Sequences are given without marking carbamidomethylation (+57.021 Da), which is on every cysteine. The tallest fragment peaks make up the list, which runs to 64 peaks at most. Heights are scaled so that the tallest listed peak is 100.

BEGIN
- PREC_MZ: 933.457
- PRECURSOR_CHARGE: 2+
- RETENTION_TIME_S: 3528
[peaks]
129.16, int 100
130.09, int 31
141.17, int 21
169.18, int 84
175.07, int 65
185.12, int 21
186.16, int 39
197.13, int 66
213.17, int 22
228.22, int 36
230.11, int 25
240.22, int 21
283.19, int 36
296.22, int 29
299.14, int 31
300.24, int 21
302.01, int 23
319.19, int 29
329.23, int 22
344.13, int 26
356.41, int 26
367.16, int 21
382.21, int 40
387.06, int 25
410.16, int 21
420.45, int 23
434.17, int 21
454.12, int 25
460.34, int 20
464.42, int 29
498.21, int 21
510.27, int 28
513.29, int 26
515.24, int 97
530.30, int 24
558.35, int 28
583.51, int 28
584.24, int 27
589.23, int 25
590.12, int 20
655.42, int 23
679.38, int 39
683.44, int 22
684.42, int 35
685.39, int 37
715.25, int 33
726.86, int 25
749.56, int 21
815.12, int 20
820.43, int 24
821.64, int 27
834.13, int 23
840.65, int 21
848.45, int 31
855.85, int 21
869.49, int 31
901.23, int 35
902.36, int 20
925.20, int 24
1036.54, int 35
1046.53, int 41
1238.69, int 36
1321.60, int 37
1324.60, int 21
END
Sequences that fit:
#1 ANPVVM[Oxidation]DSSTYGLPVGSR | confident, 99%
Mods: oxidation on M6
Chemical formula: C79H128N22O28S
Calculated mass: 1864.8989 Da
Bond coverage: 10 of 17
Taxon: Mycolicibacterium smegmatis
Precursor neutral mass: 1864.899 Da
Order not shown by the fragments: A1-N2, V5-M6, D7-S8, S9-T10, G12-L13, P14-V15, G16-S17
Assignments: y1 +R = 175.07, y3 +GS = 319.19, y5 +PV = 515.24, y7 +GL = 685.39, y8 +Y = 848.45, y10 +ST = 1036.54, y12 +DS = 1238.69, b2 +AN = 186.16, b3 +P = 283.19, b4 +V = 382.21, y5-NH3 = 498.21

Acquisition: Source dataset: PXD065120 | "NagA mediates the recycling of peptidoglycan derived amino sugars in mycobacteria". Taxonomy: Mycolicibacterium smegmatis. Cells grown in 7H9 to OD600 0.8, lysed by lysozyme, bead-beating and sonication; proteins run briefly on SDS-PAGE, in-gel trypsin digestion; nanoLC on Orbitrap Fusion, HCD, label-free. Sample conditions: material: whole cells; medium: Middlebrook 7H9; time: mid-exponential phase (OD600 0.8); genotype: nagA deletion mutant. Proteins were proteolysed with trypsin. The instrument in this experiment was Orbitrap Fusion. Fragment masses are of low resolution, good to about 0.5 m/z.